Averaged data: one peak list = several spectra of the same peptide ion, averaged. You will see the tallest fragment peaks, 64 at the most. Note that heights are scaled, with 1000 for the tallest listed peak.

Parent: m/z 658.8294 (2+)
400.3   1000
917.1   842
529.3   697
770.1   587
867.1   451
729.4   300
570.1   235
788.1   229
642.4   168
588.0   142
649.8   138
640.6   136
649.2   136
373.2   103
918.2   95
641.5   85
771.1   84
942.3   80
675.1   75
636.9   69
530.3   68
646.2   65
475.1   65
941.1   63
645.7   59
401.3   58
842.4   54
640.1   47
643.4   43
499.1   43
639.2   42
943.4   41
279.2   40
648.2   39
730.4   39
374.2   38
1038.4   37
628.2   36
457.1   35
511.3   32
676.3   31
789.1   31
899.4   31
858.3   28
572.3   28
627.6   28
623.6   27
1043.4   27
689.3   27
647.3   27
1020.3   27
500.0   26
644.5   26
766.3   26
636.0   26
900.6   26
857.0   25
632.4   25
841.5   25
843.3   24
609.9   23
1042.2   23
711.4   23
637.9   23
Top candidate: (+42.01)-MEATLSLEPAGR
Confidence: very strong, 99%
Other contenders: none in contention
Theoretical neutral mass: 1315.6442 Da
Backbone bonds with an ion: 5 of 11
Protein match: Acyl-coenzyme A thioesterase 1 (Acot1, O88267)
Position in protein: 1-12
Labelled peaks:
400.3	y4
529.3	y5
642.4	y6
729.4	y7
842.4	y8
475.1	b4
588.0	b5
675.1	b6
788.1	b7
917.1	b8
711.4	y7-H2O
457.1	b4-H2O
570.1	b5-H2O
899.4	b8-H2O
649.8	p-H2O^2
401.3	y4 M+1
530.3	y5 M+1
643.4	y6 M+1
730.4	y7 M+1
789.1	b7 M+1
843.3	y8 M+1
918.2	b8 M+1

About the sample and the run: The sample under study is from Rattus norvegicus. Precursors were fragmented using CID. Low-resolution MS/MS; allow 0.5 m/z on fragment masses.